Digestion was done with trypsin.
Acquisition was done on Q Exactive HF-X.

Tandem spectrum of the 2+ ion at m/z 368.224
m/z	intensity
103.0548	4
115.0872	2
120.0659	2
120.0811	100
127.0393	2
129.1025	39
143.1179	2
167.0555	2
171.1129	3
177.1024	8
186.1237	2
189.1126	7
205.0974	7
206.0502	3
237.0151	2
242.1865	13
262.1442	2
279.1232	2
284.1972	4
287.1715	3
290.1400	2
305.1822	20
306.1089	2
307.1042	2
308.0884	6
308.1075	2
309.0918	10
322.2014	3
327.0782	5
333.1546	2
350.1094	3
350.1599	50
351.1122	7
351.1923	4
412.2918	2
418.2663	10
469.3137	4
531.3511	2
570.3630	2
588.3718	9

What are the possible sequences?
FGIIKGT
Chance of being right: 98%
Competing matches: none found

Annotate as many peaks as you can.
120.0659 = y1, 305.1822 = y3, 418.2663 = y4, 531.3511 = y5, 588.3718 = y6, 205.0974 = b2, 287.1715 = y3-H2O, 570.3630 = y6-H2O, 177.1024 = a2, 143.1179 = GI-CO internal, 171.1129 = GI internal, 186.1237 = KG internal, 242.1865 = IK internal, 284.1972 = GII internal, 412.2918 = GIIK internal, 120.0811 = imm F

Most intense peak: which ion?
Peak m/z 120.0811 -> imm F: the immonium ion of phenylalanine.

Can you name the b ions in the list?
b2.